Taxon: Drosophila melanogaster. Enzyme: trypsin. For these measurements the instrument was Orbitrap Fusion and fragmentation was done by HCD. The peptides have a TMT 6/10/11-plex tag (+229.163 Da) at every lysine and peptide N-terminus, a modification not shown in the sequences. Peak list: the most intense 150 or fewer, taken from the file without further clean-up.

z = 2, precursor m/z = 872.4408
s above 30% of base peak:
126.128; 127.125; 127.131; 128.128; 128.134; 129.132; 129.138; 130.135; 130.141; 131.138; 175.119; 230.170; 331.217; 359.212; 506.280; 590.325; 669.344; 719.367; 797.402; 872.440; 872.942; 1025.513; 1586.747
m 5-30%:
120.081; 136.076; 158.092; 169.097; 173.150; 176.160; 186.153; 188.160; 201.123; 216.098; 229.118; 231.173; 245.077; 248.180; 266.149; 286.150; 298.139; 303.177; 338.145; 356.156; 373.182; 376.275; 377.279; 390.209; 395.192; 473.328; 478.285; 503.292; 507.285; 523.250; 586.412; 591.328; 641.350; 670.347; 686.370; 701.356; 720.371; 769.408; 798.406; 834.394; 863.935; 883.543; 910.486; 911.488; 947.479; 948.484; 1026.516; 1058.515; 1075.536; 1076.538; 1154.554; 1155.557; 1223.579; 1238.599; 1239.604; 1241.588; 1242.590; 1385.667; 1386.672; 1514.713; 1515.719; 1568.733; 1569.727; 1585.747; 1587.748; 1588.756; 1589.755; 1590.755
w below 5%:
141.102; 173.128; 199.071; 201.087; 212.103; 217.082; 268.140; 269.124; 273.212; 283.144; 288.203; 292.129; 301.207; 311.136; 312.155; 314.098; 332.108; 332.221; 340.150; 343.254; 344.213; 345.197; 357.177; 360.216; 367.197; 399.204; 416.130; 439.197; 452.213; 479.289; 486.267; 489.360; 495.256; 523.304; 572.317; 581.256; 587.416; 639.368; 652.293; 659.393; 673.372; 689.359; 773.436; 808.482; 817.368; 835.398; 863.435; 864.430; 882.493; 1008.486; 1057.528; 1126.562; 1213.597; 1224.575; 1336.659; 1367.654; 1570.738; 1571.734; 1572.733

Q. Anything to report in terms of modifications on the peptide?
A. Nope.

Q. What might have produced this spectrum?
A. EFYQLDESLSQR
Assignment confidence: 0.99

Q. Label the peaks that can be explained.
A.
y1	175.12
y2	303.18
y3	390.21
y4	503.29
y5	590.33
y6	719.37
y7	834.39
y8	947.48
y9	1075.54
y10	1238.60
y11	1385.67
b1	359.21
b2	506.28
b3	669.34
b4	797.40
b5	910.49
b6	1025.51
b7	1154.55
b8	1241.59
y1-NH3	158.09
y2-NH3	286.15
y3-NH3	373.18
y4-NH3	486.27
y5-H2O	572.32
y6-H2O	701.36
y7-NH3	817.37
y9-H2O	1057.53
y9-NH3	1058.52
y11-H2O	1367.65
b6-NH3	1008.49
b8-H2O	1223.58
b9-H2O	1336.66
a1	331.22
a2	478.29
a3	641.35
a4	769.41
a5	882.49
a7	1126.56
a8	1213.60
p-H2O++	863.44
p-NH3++	863.94
p++	872.44
SL-CO internal	173.13
ES-H2O internal	199.07
SL internal	201.12
SQ internal	216.10
ES internal	217.08
LD internal	229.12
DE internal	245.08
FY-CO internal	283.14
YQ internal	292.13
FY internal	311.14
DES-H2O internal	314.10
DES internal	332.11
QLD internal	357.18
FYQ internal	439.20
F immonium	120.08
Y immonium	136.08
intact tag	230.17
reporter	126.13
reporter	127.13
reporter	127.13
reporter	128.13
reporter	128.13
reporter	129.13
reporter	129.14
reporter	130.14
reporter	130.14
reporter	131.14
intact tag 13C	231.17
a1 13C	332.22
b1 13C	360.22
a2 13C	479.29
b2 13C	507.29
y5 13C	591.33
b3 13C	670.35
y6 13C	720.37
b4 13C	798.41
y7 13C	835.40
p-NH3++ 13C	864.43
p++ 13C	872.94
b5 13C	911.49
y8 13C	948.48
b6 13C	1026.52
y9 13C	1076.54
b7 13C	1155.56
b8-H2O 13C	1224.58
y10 13C	1239.60
b8 13C	1242.59
y11 13C	1386.67

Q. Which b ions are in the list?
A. b1, b2, b3, b4, b5, b6, b7 and b8.

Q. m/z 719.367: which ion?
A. m/z 719.367 is identified as y6, representing the last 6 residues (ESLSQR), charge 1+.

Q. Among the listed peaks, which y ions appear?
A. y1, y2, y3, y4, y5, y6, y7, y8, y9, y10 and y11.